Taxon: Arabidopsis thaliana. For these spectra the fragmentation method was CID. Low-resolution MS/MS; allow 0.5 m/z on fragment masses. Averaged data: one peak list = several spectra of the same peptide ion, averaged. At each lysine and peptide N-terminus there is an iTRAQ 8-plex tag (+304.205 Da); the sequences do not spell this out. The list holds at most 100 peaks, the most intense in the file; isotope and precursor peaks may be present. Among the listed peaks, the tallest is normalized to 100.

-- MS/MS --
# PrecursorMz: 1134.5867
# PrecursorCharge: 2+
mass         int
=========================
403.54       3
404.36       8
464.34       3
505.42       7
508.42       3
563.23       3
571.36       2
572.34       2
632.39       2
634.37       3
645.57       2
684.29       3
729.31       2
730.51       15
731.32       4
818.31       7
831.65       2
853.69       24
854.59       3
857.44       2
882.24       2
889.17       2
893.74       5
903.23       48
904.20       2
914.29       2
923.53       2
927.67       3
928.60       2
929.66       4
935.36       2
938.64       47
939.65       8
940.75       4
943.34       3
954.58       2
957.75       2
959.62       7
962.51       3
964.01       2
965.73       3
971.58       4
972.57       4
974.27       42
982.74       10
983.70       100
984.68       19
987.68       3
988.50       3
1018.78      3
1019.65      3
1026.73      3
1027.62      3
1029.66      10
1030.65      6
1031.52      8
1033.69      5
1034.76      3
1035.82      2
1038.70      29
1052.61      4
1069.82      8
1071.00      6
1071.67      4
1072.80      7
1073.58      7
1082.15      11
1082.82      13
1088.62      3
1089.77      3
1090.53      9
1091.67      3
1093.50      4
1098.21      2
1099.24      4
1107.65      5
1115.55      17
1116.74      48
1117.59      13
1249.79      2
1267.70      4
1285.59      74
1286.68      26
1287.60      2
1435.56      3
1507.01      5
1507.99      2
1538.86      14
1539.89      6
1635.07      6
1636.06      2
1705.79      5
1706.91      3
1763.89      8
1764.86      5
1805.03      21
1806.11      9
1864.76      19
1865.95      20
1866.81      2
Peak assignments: y5 (464.34); y6 (563.23); y7 (634.37); y11 (962.51); y14 (1285.59); y17 (1538.86); y19 (1763.89); y20 (1864.76); b1 (404.36); b2 (505.42); b4 (730.51); b7 (983.70); b12 (1507.01); b14 (1635.07); b16 (1805.03); y12-18 (1073.58); y14-18 (1267.70); b7-18 (965.73); a8 (1052.61); b4 13C (731.32); b7 13C (984.68); y14 13C (1286.68); b12 13C (1507.99); y17 13C (1539.89); b14 13C (1636.06); y19 13C (1764.86); b16 13C (1806.11); y20 13C (1865.95)
Peptide matches: {"VTPQPGVPPEEAGAAVAAESS": 0.99}
Chemical formula: C91[13C]7H158N25[15N]O35
Calculated monoisotopic mass: 2267.1588 Da
Cleavages seen: 9 of 20
Protein match: Ribulose bisphosphate carboxylase large chain (rbcL, O03042)
Residues: 42-62